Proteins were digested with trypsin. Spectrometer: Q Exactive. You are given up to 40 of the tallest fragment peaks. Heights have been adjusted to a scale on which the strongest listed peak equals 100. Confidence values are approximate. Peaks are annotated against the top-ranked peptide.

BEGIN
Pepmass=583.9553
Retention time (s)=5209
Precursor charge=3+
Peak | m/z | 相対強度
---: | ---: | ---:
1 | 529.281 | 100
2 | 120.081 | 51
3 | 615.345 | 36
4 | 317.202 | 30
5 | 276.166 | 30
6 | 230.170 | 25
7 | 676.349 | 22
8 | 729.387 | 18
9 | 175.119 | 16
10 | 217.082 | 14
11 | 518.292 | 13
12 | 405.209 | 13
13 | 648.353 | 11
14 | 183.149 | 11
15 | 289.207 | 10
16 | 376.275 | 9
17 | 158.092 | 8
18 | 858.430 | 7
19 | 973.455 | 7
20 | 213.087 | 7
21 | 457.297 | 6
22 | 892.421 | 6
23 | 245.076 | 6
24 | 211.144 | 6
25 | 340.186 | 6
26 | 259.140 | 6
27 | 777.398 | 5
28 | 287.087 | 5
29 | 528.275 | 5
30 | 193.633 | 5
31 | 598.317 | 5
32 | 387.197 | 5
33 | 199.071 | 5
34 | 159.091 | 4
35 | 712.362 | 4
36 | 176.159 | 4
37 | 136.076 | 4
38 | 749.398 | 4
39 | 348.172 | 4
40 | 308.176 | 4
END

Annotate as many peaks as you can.
y1 = 175.119; y2 = 276.166; y3 = 405.209; y4 = 518.292; y5 = 615.345; y5++ = 308.176; y6 = 729.387; y7 = 858.430; y8 = 973.455; b1 = 317.202; b3 = 529.281; b4 = 676.349; b5 = 777.398; b6 = 892.421; y1-NH3 = 158.092; y2-NH3 = 259.140; y3-H2O = 387.197; y5-NH3 = 598.317; y6-NH3 = 712.362; a1 = 289.207; a4 = 648.353; a5 = 749.398; int(PL-CO) = 183.149; int(TN(+0.98)-H2O) = 199.071; int(PL) = 211.144; int(PD) = 213.087; int(TN(+0.98)) = 217.082; int(N(+0.98)E) = 245.076; int(PLE) = 340.186; Imm-F = 120.081; intact tag = 230.170

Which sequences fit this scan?
(+229.16)-SPDFTN(+0.98)ENPLETR
Confidence in the match: 99%

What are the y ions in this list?
y1, y2, y3, y4, y5, y6, y7 and y8.

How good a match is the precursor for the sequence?
The calculated m/z is 583.9546, so the error is +1.2 ppm.